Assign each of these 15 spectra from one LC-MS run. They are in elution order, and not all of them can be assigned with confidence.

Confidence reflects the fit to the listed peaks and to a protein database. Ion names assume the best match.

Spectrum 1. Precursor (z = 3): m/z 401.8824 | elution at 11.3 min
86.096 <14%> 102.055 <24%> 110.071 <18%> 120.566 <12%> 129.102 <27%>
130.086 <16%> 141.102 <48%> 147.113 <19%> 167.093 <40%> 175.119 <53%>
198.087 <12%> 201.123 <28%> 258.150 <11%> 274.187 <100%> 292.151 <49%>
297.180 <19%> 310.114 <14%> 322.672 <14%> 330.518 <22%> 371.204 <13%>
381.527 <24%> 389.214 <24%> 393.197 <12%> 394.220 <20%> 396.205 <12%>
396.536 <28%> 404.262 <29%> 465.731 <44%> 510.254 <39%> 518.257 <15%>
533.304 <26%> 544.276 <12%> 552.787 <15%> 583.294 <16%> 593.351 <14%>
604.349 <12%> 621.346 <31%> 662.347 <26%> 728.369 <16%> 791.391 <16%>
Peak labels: 175.119 -> y1+, 274.187 -> y2+, 389.214 -> y3+, 583.294 -> y4+, 292.151 -> y4++, 330.518 -> y7+++, 552.787 -> y8++, 371.204 -> b3+, 621.346 -> b5+, 465.731 -> b7++, 544.276 -> y8-NH3++, 593.351 -> a5+, 396.205 -> p-NH3+++, 310.114 -> internal H(+57.02)D, 86.096 -> imm L/I, 110.071 -> imm H
Possible peptides:
1. VDRLHH(+57.02)DVR, probability 90%
Modifications: carbamidomethylation on H6

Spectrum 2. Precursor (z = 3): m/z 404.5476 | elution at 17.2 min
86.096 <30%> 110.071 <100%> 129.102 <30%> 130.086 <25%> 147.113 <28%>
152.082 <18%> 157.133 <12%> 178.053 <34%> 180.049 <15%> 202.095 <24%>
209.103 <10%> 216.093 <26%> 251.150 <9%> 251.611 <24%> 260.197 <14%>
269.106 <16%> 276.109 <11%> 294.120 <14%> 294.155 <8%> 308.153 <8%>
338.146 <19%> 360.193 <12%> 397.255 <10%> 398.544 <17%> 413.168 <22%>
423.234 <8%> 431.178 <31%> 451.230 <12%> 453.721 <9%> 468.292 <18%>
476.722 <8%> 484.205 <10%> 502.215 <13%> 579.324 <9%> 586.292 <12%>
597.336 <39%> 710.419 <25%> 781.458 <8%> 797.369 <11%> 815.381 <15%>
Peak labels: 147.113 -> y1+, 260.197 -> y2+, 397.255 -> y3+, 468.292 -> y4+, 597.336 -> y5+, 710.419 -> y6+, 781.458 -> y7+, 294.120 -> b2+, 431.178 -> b3+, 216.093 -> b3++, 502.215 -> b4+, 251.611 -> b4++, 308.153 -> b5++, 815.381 -> b7+, 476.722 -> b8++, 129.102 -> y1-H2O+, 130.086 -> y1-NH3+, 579.324 -> y5-H2O+, 276.109 -> b2-H2O+, 413.168 -> b3-H2O+, 484.205 -> b4-H2O+, 797.369 -> b7-H2O+, 152.082 -> a1+, 398.544 -> p-H2O+++, 209.103 -> internal HA, 251.150 -> internal HL, 338.146 -> internal EAH, 451.230 -> internal HALE, 86.096 -> imm L/I, 110.071 -> imm H
Possible peptides:
1. (+42.01)-HNHALEAHLK, probability 85%
Modifications: acetylation on the N-terminus

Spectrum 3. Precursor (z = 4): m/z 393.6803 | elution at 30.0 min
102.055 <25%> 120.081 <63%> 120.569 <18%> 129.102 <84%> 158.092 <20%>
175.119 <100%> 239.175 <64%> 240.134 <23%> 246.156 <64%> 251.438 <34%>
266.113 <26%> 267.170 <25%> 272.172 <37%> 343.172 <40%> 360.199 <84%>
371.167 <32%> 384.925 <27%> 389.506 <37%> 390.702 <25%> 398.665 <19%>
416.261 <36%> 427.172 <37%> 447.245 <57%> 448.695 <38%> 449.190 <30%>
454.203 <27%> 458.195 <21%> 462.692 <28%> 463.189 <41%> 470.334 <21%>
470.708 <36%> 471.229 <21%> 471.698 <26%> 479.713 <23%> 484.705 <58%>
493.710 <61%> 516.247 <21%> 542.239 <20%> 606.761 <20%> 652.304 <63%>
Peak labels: 175.119 -> y1+, 246.156 -> y2+, 360.199 -> y3+, 463.189 -> y8++, 458.195 -> b7++, 493.710 -> b8++, 542.239 -> b9++, 606.761 -> b10++, 158.092 -> y1-NH3+, 343.172 -> y3-NH3+, 471.229 -> y4-H2O+, 240.134 -> b2-H2O+, 120.569 -> b2-H2O++, 516.247 -> b4-H2O+, 398.665 -> b6-H2O++, 449.190 -> b7-H2O++, 484.705 -> b8-H2O++, 102.055 -> a1+, 120.081 -> imm F
Possible peptides:
1. EKFEIETAPENAR, carrying a calcium ion in place of two protons (+37.947 Da) at an undetermined site, probability 90%

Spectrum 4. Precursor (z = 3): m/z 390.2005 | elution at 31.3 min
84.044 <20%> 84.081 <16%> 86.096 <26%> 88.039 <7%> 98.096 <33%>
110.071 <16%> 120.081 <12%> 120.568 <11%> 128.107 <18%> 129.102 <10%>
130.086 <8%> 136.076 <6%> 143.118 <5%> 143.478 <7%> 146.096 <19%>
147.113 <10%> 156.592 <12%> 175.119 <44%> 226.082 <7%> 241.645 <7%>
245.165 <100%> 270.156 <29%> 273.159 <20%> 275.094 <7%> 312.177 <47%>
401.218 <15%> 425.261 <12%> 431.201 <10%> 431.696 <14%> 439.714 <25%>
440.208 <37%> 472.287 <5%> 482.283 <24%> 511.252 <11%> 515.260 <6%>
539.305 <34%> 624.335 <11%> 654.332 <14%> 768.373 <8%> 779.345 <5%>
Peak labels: 175.119 -> y1+, 312.177 -> y2+, 156.592 -> y2++, 425.261 -> y3+, 482.283 -> y4+, 241.645 -> y4++, 539.305 -> y5+, 270.156 -> y5++, 654.332 -> y6+, 768.373 -> y7+, 273.159 -> b2+, 401.218 -> b3+, 515.260 -> b4+, 439.714 -> y8-H2O++, 440.208 -> y8-NH3++, 146.096 -> a1+, 245.165 -> a2+, 84.044 -> imm Q-NH3, 86.096 -> imm L/I, 88.039 -> imm D, 110.071 -> imm H, 120.081 -> imm F
Possible peptides:
1. (+26.02)-FVQNDGGLHR, probability 90%
Modifications: an acetaldehyde adduct on the N-terminus

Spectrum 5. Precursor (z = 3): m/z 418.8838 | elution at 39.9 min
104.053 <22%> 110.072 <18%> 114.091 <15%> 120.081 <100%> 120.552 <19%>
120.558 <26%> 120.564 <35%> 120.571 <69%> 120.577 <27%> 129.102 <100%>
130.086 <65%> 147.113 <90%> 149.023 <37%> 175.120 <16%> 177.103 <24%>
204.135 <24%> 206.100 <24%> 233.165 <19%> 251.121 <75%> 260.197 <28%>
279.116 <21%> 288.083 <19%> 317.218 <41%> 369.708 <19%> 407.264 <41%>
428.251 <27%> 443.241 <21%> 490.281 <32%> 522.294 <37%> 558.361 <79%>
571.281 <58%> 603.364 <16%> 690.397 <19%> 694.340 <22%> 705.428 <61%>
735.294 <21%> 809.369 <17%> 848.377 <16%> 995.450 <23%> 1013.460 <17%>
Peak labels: 147.113 -> y1+, 260.197 -> y2+, 407.264 -> y3+, 204.135 -> y3++, 522.294 -> y4+, 694.340 -> y5+, 809.369 -> y6+, 1013.460 -> y8+, 571.281 -> y9++, 848.377 -> b7+, 995.450 -> b8+, 129.102 -> y1-H2O+, 130.086 -> y1-NH3+, 120.081 -> imm F
Possible peptides:
1. IKGFDD(+57.02)DFIK, probability 70%

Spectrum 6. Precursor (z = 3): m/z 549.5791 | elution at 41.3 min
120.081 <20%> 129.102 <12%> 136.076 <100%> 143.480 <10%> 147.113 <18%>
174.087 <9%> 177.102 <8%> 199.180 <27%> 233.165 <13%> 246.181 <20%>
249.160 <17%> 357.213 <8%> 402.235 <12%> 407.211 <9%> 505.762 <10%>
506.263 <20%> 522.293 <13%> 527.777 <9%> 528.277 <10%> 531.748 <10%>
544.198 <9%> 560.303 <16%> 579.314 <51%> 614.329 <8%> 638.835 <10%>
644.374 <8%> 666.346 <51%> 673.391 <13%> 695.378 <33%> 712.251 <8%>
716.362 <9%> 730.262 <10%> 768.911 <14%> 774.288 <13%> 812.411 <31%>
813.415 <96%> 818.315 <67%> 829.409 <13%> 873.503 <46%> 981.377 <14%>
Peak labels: 147.113 -> y1+, 246.181 -> y2+, 522.293 -> y4+, 579.314 -> y5+, 666.346 -> y6+, 829.409 -> y7+, 818.315 -> b7+, 981.377 -> b8+, 129.102 -> y1-H2O+, 357.213 -> y3-H2O+, 249.160 -> a2+, 120.081 -> imm F, 136.076 -> imm Y
Possible peptides:
1. YLTTEGEYSGFEVK with an aluminium ion in place of three protons (+23.958 Da); the site is not settled, probability 40%

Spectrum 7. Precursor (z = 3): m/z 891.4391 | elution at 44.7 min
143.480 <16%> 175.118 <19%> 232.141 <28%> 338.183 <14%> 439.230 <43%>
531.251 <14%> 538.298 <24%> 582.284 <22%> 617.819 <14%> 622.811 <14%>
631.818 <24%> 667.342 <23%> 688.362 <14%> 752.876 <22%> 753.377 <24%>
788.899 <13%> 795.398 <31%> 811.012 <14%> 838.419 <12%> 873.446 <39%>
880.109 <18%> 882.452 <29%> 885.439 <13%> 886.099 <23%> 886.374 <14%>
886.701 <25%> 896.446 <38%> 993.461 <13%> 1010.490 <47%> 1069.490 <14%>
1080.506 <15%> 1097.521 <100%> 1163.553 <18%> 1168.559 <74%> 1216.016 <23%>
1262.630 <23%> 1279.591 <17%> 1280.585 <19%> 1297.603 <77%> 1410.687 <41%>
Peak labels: 175.118 -> y1+, 338.183 -> y2+, 439.230 -> y3+, 538.298 -> y4+, 667.342 -> y5+, 795.398 -> y6+, 896.446 -> y7+, 1010.490 -> y8+, 1097.521 -> y9+, 1168.559 -> y10+, 1297.603 -> y11+, 1410.687 -> y12+, 1163.553 -> b9+, 582.284 -> b9++, 1262.630 -> b10+, 631.818 -> b10++, 688.362 -> b11++, 752.876 -> b12++, 993.461 -> y8-NH3+, 1279.591 -> y11-H2O+, 1280.585 -> y11-NH3+, 622.811 -> b10-H2O++, 885.439 -> p-H2O+++, 753.377 -> b12++ 13C
Possible peptides:
1. (+42.01)-SKKYELDQEVIEASNTQEVTYR, probability 40%
2. SK(+42.01)KYELDQEVIEASNTQEVTYR, probability 20%
3. SKK(+42.01)YELDQEVIEASNTQEVTYR, probability 20%
The fragments leave the site open.

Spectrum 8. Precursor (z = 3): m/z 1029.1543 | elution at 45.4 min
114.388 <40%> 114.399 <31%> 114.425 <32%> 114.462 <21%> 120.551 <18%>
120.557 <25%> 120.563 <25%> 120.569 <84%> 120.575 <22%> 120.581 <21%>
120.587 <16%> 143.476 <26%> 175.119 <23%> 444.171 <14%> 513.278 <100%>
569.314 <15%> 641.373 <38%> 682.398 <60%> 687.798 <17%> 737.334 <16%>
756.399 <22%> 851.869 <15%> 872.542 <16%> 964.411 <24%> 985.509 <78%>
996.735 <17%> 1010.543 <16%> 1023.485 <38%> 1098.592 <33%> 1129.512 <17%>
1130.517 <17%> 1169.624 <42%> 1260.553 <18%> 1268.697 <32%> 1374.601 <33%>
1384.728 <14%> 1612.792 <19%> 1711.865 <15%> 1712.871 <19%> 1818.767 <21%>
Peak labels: 175.119 -> y1+, 513.278 -> y5+, 641.373 -> y6+, 756.399 -> y7+, 1129.512 -> y10+, 1260.553 -> y11+, 1374.601 -> y12+, 687.798 -> y12++, 737.334 -> y13++, 851.869 -> y15++, 569.314 -> b5+, 682.398 -> b6+, 985.509 -> b9+, 1098.592 -> b10+, 1169.624 -> b11+, 1268.697 -> b12+, 1612.792 -> b15+, 1711.865 -> b16+, 1023.485 -> p-NH3+++, 444.171 -> internal VDND, 1130.517 -> y10+ 13C, 1712.871 -> b16+ 13C
Possible peptides:
1. RNANLISTDIAVDNDVNMEEDDKPGPSR, probability 99%
Modifications: none

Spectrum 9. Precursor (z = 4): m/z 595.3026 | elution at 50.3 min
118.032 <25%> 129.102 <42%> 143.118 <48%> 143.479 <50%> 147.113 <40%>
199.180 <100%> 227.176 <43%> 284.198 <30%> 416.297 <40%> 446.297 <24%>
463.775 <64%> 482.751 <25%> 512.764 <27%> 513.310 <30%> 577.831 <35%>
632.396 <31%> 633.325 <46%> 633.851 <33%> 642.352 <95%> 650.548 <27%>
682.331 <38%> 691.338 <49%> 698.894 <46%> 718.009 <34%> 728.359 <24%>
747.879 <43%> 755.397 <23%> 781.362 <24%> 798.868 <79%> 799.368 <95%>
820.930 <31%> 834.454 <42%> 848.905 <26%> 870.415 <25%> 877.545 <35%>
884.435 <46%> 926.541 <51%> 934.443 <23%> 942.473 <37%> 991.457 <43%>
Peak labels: 147.113 -> y1+, 416.297 -> y3+, 512.764 -> y8++, 691.338 -> y11++, 747.879 -> y12++, 934.443 -> y15++, 991.457 -> y16++, 718.009 -> y18+++, 227.176 -> b2+, 284.198 -> b3+, 755.397 -> b7+, 884.435 -> b8+, 129.102 -> y1-H2O+, 513.310 -> y4-H2O+, 926.541 -> y8-H3PO4+, 463.775 -> y8-H3PO4++, 577.831 -> y10-H3PO4++, 642.352 -> y11-H3PO4++, 682.331 -> y11-H2O++, 698.894 -> y12-H3PO4++, 820.930 -> y14-H3PO4++, 942.473 -> y16-H3PO4++, 199.180 -> a2+
Possible peptides:
1. ILGLNEDEIEEVPS(+79.97)KTDLRK, probability 70%
2. ILGLNEDEIEEVPSKT(+79.97)DLRK, probability 25%
The fragments leave the site open.

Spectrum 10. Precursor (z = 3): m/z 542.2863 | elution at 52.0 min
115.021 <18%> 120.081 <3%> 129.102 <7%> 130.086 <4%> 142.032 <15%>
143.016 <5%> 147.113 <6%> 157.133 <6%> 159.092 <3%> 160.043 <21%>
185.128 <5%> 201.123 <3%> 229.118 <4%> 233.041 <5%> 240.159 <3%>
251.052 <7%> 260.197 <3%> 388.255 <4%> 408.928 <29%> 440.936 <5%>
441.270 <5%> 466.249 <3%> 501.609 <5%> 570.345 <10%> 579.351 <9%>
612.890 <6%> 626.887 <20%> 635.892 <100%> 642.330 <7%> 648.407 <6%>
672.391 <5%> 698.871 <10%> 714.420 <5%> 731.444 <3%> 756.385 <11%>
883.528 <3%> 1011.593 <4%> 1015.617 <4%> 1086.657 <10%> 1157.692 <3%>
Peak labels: 642.330 -> y10++, 698.871 -> y11++, 466.249 -> y11+++, 756.385 -> y12++, 229.118 -> b2+, 201.123 -> a2+
Possible peptides:
1. LDLC(+57.02)LKDHEVNIR, probability 65%

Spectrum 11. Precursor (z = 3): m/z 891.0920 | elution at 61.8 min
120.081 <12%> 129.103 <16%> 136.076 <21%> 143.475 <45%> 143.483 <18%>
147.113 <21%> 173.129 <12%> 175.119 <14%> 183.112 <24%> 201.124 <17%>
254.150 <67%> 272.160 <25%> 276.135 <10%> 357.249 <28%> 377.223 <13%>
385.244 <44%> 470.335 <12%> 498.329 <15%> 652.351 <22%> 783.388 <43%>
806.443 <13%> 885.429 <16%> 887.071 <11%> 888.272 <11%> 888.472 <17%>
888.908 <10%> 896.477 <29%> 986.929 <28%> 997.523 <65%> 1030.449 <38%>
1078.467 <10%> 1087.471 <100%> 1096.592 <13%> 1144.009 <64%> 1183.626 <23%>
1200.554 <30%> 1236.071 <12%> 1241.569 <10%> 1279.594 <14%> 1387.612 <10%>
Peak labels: 147.113 -> y1+, 377.223 -> y3+, 652.351 -> y5+, 783.388 -> y6+, 896.477 -> y7+, 997.523 -> y8+, 1096.592 -> y9+, 1183.626 -> y10+, 986.929 -> y17++, 1030.449 -> y18++, 1087.471 -> y19++, 1144.009 -> y20++, 1200.554 -> y21++, 1236.071 -> y22++, 1279.594 -> y23++, 201.124 -> b2+, 272.160 -> b3+, 385.244 -> b4+, 498.329 -> b5+, 1241.569 -> b12+, 129.103 -> y1-H2O+, 1078.467 -> y19-H2O++, 183.112 -> b2-H2O+, 254.150 -> b3-H2O+, 173.129 -> a2+, 357.249 -> a4+, 470.335 -> a5+, 276.135 -> internal FQ, 120.081 -> imm F, 136.076 -> imm Y
Possible peptides:
1. LSALINSGGNYESC(+57.02)SVTIMFQMVK, carrying a sodium ion in place of a proton (+21.982 Da) at an undetermined site, probability 90%

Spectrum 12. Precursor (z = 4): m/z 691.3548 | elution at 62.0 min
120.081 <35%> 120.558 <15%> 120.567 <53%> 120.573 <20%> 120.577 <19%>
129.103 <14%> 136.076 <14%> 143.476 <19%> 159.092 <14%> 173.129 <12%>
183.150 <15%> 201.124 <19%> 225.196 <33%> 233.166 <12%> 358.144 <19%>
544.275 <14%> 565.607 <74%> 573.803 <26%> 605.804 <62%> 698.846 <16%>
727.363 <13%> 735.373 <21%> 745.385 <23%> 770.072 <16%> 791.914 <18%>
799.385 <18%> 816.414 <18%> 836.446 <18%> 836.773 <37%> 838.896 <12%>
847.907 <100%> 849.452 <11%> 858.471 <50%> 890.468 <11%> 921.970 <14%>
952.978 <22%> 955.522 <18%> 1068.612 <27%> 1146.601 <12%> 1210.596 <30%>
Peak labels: 1210.596 -> y10+, 605.804 -> y10++, 698.846 -> y11++, 799.385 -> y13++, 847.907 -> y14++, 565.607 -> y14+++, 952.978 -> y16++, 745.385 -> b7+, 858.471 -> b8+, 955.522 -> b9+, 1068.612 -> b10+, 1146.601 -> y10-CH4SO+, 573.803 -> y10-CH4SO++, 838.896 -> y14-H2O++, 120.081 -> imm F, 159.092 -> imm W
Possible peptides:
1. GLGFLQEIPIPSNWPVDAM(+15.99)KH(+57.02)SPR, probability 15%
2. GLGFLQEIPIPSNWPVDAM(+15.99)K(+57.02)HSPR, probability 15%
3. GLGFLQEIPIPSNWPVD(+57.02)AM(+15.99)KHSPR, probability 5%
The fragments leave the site open.

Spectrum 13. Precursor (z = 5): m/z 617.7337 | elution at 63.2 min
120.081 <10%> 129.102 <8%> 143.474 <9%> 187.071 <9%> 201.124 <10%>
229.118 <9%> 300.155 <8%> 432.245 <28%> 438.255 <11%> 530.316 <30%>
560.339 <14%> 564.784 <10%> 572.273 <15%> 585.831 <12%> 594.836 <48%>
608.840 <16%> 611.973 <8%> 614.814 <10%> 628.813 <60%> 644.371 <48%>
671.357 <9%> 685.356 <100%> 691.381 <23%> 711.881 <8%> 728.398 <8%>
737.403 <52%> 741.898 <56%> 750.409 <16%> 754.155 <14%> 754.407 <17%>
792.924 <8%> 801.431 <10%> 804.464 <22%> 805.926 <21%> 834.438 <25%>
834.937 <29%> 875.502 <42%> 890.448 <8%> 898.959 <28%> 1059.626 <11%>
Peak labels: 432.245 -> y4+, 560.339 -> y5+, 691.381 -> y6+, 804.464 -> y7+, 875.502 -> y8+, 438.255 -> y8++, 1059.626 -> y10+, 530.316 -> y10++, 594.836 -> y11++, 644.371 -> y12++, 737.403 -> y14++, 801.431 -> y15++, 572.273 -> b10++, 628.813 -> b11++, 685.356 -> b12++, 741.898 -> b13++, 805.926 -> b14++, 834.438 -> b15++, 898.959 -> b16++, 129.102 -> y1-H2O+, 585.831 -> y11-H2O++, 728.398 -> y14-H2O++, 792.924 -> y15-NH3++, 890.448 -> b16-NH3++, 187.071 -> internal GE, 201.124 -> internal ID-CO, 229.118 -> internal ID, 300.155 -> internal VEA, 120.081 -> imm F, 834.937 -> b15++ 13C
Possible peptides:
1. AGIDMTHNRFLILQGEVEAIALMKPTSK as its M+1 isotope, probability 99%
Modifications: none

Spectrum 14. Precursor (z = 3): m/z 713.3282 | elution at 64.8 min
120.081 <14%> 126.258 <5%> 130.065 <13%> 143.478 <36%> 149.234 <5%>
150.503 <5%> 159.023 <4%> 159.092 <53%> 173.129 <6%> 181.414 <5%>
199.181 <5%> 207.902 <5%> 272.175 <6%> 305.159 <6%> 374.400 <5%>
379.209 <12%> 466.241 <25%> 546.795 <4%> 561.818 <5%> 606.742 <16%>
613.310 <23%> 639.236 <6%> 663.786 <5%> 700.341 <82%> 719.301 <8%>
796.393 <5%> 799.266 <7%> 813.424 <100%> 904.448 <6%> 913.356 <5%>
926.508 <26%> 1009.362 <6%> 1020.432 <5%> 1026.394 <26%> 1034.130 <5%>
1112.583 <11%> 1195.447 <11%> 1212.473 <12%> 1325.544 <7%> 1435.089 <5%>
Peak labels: 379.209 -> y3+, 466.241 -> y4+, 613.310 -> y5+, 700.341 -> y6+, 813.424 -> y7+, 926.508 -> y8+, 1112.583 -> y9+, 639.236 -> b6+, 799.266 -> b7+, 1026.394 -> b9+, 1212.473 -> b10+, 606.742 -> b10++, 1325.544 -> b11+, 305.159 -> y2-NH3+, 796.393 -> y7-NH3+, 1009.362 -> b9-NH3+, 1195.447 -> b10-NH3+, 272.175 -> a3+, 120.081 -> imm F, 159.092 -> imm W
Possible peptides:
1. GNKDSDC(+57.02)LNWLLSFSGFR with a sodium ion in place of a proton (+21.982 Da); the site is not settled, probability 90%

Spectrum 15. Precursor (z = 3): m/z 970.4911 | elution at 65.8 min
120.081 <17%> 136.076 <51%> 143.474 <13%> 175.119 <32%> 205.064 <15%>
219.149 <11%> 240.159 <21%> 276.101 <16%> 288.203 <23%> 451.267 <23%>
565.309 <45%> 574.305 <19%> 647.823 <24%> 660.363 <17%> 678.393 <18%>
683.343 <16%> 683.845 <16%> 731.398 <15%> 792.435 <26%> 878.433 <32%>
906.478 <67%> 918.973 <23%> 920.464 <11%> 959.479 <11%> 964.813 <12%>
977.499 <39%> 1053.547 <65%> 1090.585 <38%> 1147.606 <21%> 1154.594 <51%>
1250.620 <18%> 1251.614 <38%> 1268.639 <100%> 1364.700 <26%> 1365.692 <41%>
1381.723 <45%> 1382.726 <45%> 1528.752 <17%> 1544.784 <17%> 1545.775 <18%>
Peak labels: 175.119 -> y1+, 1381.723 -> y24++, 1053.547 -> b9+, 959.479 -> y9-NH3+, 920.464 -> y16-NH3++, 660.363 -> b11-H2O++, 964.813 -> p-NH3+++, 120.081 -> imm F, 136.076 -> imm Y
Possible peptides:
1. M(+15.99)SLHRIVEAQRAYFNTGATKPAEFR, probability 20%
2. QPNFAVFLSDIVVNALVSGEC(+57.02)ETMLR, probability 10%

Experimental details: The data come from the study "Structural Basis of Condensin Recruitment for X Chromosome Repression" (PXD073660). Species of origin: Caenorhabditis elegans. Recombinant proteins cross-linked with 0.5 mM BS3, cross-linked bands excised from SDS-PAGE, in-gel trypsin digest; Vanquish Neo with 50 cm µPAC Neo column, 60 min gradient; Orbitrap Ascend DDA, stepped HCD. Conditions of this sample: treatment: BS3 cross-linking; dose: 0.5 mM BS3; extract: in-gel trypsin digest of cross-linked bands. Cleaved with trypsin. Source instrument: Orbitrap Ascend.